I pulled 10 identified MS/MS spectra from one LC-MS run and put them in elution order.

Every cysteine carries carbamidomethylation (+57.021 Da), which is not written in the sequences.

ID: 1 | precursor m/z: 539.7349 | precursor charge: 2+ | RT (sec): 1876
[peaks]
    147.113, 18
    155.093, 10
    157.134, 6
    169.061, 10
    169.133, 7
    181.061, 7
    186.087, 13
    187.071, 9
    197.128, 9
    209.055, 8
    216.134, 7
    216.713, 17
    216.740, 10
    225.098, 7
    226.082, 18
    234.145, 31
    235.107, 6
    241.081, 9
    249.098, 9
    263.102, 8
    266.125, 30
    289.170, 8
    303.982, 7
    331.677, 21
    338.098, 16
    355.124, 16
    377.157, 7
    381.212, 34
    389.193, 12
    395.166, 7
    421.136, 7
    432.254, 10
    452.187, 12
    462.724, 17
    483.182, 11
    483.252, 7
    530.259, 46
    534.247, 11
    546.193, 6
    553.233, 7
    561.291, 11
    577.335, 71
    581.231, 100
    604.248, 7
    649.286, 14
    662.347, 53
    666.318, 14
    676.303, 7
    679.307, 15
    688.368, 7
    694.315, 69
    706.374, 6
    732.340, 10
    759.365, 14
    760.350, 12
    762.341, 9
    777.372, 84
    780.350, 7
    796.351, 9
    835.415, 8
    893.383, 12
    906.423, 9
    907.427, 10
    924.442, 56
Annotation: 169.061 (b2-NH3), 186.087 (b2), 395.166 (b7 2+), 762.341 (y7), 893.383 (y8)
Interpretation: GQMTSFHPSS
Chance of being right: 0.90
Mods: none; Bonds covered: 3 of 9; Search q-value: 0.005; Source protein: Ethanolamine kinase (CHKB, A0A3Q1MPV1)
Probable second peptide in the scan: HQEGEIFDTEREK (3+, m/z 539.92): 147.113 (y1), 266.125 (b2), 432.254 (y3), 452.187 (b4), 581.231 (b5), 662.347 (y5), 694.315 (b6), 777.372 (y6), 924.442 (y7)

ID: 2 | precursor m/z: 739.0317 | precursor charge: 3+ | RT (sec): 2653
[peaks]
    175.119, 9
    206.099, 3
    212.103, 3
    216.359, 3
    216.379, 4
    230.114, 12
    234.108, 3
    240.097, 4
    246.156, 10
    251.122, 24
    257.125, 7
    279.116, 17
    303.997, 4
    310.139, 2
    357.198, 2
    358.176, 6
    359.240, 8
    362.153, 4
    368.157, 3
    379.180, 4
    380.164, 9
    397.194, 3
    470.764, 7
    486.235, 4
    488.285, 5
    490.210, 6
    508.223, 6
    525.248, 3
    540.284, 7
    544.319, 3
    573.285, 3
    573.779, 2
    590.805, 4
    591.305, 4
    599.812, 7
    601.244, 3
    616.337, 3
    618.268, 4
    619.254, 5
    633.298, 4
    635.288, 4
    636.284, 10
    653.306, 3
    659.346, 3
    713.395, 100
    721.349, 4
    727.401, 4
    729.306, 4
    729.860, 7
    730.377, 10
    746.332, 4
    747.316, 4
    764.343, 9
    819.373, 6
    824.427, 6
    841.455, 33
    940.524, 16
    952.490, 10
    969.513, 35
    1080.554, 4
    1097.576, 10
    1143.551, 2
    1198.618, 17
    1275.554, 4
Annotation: 175.119 (y1), 470.764 (y8 2+), 544.319 (y4), 618.268 (b7-NH3), 635.288 (b7), 659.346 (y5), 730.377 (y6), 819.373 (b9), 940.524 (y8), 1275.554 (b13)
Interpretation: HAGPGQSPSPETEPLADQQLR
Chance of being right: 0.90
Mods: none; Bonds covered: 7 of 20; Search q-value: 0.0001; Source protein: Adhesion G protein-coupled receptor A2 (ADGRA2, F1MYY2)
Probable second peptide in the scan: MFTQQQPQELAR (2+, m/z 738.87): 246.156 (y2), 279.116 (b2), 359.240 (y3), 380.164 (b3), 488.285 (y4), 508.223 (b4), 616.337 (y5), 636.284 (b5), 713.395 (y6), 764.343 (b6), 841.455 (y7), 969.513 (y8), 1198.618 (y10)

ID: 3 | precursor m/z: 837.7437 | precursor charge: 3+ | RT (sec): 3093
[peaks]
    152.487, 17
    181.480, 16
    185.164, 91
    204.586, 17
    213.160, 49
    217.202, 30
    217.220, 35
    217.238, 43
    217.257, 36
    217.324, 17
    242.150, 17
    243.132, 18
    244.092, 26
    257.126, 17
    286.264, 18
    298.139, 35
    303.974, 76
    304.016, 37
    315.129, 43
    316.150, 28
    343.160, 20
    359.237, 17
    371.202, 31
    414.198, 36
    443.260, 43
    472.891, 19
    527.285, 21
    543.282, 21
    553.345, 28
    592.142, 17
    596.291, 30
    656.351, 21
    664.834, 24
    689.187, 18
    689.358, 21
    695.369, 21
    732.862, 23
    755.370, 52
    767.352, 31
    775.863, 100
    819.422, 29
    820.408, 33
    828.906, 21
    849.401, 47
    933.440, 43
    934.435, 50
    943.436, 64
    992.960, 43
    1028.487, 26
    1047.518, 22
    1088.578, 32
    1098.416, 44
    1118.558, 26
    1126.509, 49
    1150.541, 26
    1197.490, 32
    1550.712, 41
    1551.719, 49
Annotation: 185.164 (a2), 213.160 (b2), 242.150 (AAV internal), 244.092 (DGA internal), 315.129 (GQE internal), 371.202 (y3), 527.285 (b6), 543.282 (y5), 695.369 (b8-H2O), 755.370 (y7), 767.352 (y15-NH3 2+), 775.863 (y15 2+), 849.401 (y16 2+), 934.435 (y18-H2O 2+), 943.436 (y18 2+), 992.960 (y19 2+), 1028.487 (y20 2+), 1126.509 (y11), 1550.712 (y15), 1551.719 (y15 iso1)
Interpretation: VLDGAAVSTFPAQQGGQEPDTASHK
Chance of being right: 0.90
Mods: none; Bonds covered: 10 of 24; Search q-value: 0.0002; Source protein: Pleckstrin and Sec7 domain containing 3 (PSD3, A0AAA9SYK3)

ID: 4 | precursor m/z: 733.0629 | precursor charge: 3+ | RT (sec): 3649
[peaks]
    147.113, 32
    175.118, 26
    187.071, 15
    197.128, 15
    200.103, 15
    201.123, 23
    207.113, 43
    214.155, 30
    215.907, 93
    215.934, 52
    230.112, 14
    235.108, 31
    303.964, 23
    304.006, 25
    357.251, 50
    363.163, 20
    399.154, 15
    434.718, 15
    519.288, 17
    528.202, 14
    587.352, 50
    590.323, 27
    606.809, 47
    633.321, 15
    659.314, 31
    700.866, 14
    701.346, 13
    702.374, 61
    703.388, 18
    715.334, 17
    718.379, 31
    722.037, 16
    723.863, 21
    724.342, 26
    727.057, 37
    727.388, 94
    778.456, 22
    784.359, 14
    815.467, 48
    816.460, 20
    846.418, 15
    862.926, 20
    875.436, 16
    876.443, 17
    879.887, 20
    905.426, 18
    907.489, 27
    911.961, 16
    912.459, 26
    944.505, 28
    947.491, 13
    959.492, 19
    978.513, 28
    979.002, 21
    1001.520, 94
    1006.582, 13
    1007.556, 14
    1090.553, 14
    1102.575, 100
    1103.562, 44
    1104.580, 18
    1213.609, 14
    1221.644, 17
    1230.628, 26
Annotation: 147.113 (y1), 214.155 (a2), 357.251 (y3), 701.346 (b12-H2O 2+), 727.057 (precursor-H2O 3+), 727.388 (precursor-NH3 3+), 778.456 (y7), 846.418 (b7-NH3), 862.926 (b15-NH3 2+), 907.489 (y8), 911.961 (b16-H2O 2+), 912.459 (b16-NH3 2+), 959.492 (b8-NH3), 978.513 (y17 2+), 1006.582 (y9), 1221.644 (y11)
Interpretation: QINQEHLISQVEGHQVPLK
Chance of being right: 0.90
Mods: none; Bonds covered: 7 of 18; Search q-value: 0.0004; Source protein: EKC/KEOPS complex subunit TPRKB (TPRKB, E1BN75)
Probable second peptide in the scan: YAQTGEIDGELLR (2+, m/z 732.87): 175.118 (y1), 235.108 (b2), 363.163 (b3), 587.352 (y5), 702.374 (y6), 944.505 (y8), 1001.520 (y9), 1102.575 (y10), 1230.628 (y11)

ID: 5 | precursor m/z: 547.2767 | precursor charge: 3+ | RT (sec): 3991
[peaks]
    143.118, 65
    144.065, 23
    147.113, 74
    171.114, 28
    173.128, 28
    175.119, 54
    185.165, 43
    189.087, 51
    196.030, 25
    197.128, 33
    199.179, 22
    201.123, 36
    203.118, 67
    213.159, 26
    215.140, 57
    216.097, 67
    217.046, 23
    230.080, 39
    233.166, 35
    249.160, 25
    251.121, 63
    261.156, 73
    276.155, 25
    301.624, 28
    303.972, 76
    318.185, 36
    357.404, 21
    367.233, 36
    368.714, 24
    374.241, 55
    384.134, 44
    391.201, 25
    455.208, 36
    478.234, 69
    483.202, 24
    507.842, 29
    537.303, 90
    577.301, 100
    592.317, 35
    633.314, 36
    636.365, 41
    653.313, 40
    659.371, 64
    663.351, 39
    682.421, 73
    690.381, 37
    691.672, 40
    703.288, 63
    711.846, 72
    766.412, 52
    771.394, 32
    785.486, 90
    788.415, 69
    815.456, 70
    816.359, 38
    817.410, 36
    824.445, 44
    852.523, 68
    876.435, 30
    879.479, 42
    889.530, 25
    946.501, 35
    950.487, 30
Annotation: 147.113 (y1), 261.156 (y2), 374.241 (y3), 384.134 (b3), 455.208 (a4), 483.202 (b4), 537.303 (y4), 636.365 (y5), 703.288 (b6), 824.445 (y7)
Interpretation: MDHVYGLSTVYLNK
Chance of being right: 0.99
Mods: none; Bonds covered: 9 of 13; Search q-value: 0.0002; Source protein: Microtubule actin crosslinking factor 1 (MACF1, A0AAA9T0L5)

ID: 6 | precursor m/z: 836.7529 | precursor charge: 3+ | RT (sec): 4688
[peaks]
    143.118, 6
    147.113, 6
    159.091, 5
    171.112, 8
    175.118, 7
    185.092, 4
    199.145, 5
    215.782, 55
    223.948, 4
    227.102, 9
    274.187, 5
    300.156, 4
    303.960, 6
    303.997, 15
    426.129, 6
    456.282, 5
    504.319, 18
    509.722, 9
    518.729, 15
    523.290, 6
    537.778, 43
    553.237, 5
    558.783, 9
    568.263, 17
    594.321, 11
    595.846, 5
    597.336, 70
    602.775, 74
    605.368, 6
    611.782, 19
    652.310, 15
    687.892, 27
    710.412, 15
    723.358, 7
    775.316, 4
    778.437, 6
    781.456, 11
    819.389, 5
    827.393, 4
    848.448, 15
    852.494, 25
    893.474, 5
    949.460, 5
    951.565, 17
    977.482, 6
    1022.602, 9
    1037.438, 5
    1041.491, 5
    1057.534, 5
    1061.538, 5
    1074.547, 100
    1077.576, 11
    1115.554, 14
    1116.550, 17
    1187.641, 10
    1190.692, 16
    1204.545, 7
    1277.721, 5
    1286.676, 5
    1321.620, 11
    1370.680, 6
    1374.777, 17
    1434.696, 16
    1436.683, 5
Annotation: 147.113 (y1), 227.102 (PE internal), 426.129 (b3), 504.319 (y4), 509.722 (b8-H2O 2+), 518.729 (b8 2+), 537.778 (y10 2+), 568.263 (b9 2+), 594.321 (y11 2+), 602.775 (b10-H2O 2+), 605.368 (y5), 611.782 (b10 2+), 652.310 (b11-H2O 2+), 848.448 (y8), 977.482 (y9), 1057.534 (y10-NH3), 1074.547 (y10), 1187.641 (y11), 1204.545 (b10-H2O), 1286.676 (y12), 1321.620 (b11), 1434.696 (b12)
Interpretation: M(ox)DYPRQTQVSVLPEGGETPLFK
Chance of being right: 0.99
Mods: oxidation on M1; Bonds covered: 11 of 21; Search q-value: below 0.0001; Source protein: Gelsolin (GSN, Q3SX14)

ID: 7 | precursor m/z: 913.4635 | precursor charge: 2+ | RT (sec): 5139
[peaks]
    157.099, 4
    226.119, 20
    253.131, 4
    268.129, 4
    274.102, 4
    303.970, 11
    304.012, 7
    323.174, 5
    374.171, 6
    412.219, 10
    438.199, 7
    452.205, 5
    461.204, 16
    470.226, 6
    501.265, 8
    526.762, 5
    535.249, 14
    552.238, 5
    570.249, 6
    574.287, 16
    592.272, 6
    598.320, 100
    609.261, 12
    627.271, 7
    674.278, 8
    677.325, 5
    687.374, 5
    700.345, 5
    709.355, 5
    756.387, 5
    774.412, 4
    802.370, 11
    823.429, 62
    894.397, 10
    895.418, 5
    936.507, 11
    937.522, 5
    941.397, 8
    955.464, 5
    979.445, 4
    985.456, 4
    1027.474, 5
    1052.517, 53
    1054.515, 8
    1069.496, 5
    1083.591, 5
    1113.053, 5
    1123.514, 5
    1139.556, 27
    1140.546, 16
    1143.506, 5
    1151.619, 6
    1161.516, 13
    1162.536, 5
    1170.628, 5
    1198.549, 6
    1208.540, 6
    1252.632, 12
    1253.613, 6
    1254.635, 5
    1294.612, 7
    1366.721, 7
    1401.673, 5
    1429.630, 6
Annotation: 157.099 (a2), 374.171 (PFE internal), 461.204 (b4), 526.762 (y10 2+), 574.287 (b5), 687.374 (b6), 700.345 (y6), 756.387 (b7-H2O), 774.412 (b7), 955.464 (y9), 1052.517 (y10), 1139.556 (y11), 1252.632 (y12)
Interpretation: SPFEIISPPASPPEMAR
Chance of being right: 0.90
Mods: none; Bonds covered: 6 of 16; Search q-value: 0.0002; Source protein: Microtubule associated protein 1A (MAP1A, A0A3Q1M9Z4)

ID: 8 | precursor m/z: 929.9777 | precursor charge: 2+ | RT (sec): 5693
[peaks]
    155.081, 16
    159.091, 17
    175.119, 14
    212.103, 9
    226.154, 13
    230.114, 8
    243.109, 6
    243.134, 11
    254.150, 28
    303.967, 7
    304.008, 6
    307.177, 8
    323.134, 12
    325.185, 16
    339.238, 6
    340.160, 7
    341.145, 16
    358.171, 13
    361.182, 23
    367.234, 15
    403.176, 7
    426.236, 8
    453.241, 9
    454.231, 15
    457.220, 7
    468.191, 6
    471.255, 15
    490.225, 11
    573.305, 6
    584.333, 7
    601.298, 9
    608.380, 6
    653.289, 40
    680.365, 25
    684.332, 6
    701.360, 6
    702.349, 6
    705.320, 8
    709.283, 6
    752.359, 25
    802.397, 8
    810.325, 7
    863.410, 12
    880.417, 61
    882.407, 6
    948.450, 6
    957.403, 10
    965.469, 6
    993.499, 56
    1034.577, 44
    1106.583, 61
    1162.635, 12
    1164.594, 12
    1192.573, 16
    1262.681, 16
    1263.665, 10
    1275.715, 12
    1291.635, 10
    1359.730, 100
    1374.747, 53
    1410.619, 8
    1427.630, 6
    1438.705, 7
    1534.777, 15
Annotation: 175.119 (y1), 212.103 (b2), 307.177 (b3-H2O), 325.185 (b3), 468.191 (b4-NH3), 863.410 (b8-NH3), 880.417 (b8), 1164.594 (y10), 1374.747 (y12), 1534.777 (y13)
Interpretation: NPLCPLGQTVQSELFR
Chance of being right: 0.90
Mods: only the fixed ones; Bonds covered: 6 of 15; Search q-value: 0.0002; Source protein: Trafficking protein particle complex subunit 1 (TRAPPC1, Q17QI1)

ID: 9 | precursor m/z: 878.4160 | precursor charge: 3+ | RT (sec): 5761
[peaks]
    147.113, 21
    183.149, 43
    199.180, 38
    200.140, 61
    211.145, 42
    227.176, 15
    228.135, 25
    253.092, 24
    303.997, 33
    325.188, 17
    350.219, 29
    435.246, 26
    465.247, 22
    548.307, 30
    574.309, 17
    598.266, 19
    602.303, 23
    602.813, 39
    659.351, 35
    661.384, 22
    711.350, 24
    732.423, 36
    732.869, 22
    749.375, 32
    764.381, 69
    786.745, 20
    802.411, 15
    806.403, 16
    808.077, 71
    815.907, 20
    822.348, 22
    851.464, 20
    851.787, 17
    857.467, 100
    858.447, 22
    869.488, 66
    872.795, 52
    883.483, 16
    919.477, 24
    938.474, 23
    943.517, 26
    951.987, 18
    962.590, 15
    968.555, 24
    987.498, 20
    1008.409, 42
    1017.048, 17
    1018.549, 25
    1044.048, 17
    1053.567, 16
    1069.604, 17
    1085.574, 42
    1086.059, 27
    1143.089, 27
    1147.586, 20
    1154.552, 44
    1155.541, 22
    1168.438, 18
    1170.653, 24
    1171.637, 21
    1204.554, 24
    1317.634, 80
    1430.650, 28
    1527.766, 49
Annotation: 147.113 (y1), 199.180 (a2), 227.176 (b2), 822.348 (y7), 962.590 (b8), 1008.409 (y9), 1168.438 (y10)
Interpretation: LLPFHLQLFQNNCGESDQDTEK
Chance of being right: 0.90
Mods: only the fixed ones; Bonds covered: 6 of 21; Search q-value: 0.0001; Source protein: ENDOD1 protein (ENDOD1, A7YY77)

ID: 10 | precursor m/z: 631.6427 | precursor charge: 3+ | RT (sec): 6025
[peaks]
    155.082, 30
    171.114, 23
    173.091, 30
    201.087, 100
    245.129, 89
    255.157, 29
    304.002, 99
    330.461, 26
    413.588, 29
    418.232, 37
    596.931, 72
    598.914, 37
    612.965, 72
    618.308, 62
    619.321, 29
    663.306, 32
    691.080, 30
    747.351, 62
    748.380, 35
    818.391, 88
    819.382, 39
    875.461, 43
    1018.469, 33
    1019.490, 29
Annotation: 171.114 (GL internal), 173.091 (a2), 201.087 (b2), 418.232 (y4), 618.308 (y6), 663.306 (b6), 747.351 (y7), 818.391 (y8), 875.461 (b8), 1018.469 (y10)
Interpretation: AELEYGLVAEAEAEAAEK
Chance of being right: 0.90
Mods: none; Bonds covered: 7 of 17; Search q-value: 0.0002; Source protein: Pro-opiomelanocortin (POMC, P01190)

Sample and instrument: Taxonomy: Bos taurus. The sample: material: hypothalamic arcuate nucleus. Peptides were produced with trypsin as the protease. MS2 spectra: HCD, acquired on Q Exactive HF.